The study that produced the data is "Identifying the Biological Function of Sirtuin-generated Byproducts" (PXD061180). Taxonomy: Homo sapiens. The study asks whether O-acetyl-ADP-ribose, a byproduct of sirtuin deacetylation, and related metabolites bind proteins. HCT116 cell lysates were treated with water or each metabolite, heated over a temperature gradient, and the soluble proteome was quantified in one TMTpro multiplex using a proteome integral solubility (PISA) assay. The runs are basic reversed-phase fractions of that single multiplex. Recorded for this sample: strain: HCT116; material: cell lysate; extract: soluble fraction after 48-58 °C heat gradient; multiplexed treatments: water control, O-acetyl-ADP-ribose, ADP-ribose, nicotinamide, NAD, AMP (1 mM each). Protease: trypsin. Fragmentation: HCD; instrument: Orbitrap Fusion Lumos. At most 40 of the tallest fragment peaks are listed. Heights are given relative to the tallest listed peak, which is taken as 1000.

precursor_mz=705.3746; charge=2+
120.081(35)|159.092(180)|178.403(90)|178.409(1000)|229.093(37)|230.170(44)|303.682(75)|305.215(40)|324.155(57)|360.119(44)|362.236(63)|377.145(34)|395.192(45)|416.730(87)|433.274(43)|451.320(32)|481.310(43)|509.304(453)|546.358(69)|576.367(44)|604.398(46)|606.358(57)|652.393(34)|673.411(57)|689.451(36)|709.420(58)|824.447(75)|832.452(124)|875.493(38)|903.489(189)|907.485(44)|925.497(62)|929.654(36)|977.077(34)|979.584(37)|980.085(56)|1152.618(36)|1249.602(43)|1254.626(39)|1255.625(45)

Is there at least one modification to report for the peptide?
Yes, it is modified: a TMTpro tag on the N-terminus.

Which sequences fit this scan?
{"[+304.2071]-GFPPEAINNF": "99%"}

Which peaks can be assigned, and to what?
| m/z | ion |
|---|---|
| 120.081 | imm. F |
| 305.215 | cleaved tag |
| 324.155 | internal-PPE |
| 362.236 | b1 |
| 377.145 | y3-NH3 |
| 395.192 | internal-PPEA |
| 481.310 | a2 |
| 509.304 | b2 |
| 606.358 | b3 |
| 832.452 | b5 |
| 875.493 | a6 |
| 903.489 | b6 |

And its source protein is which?
Glutamine--tRNA ligase (QARS1, P47897), residues 526 to 535.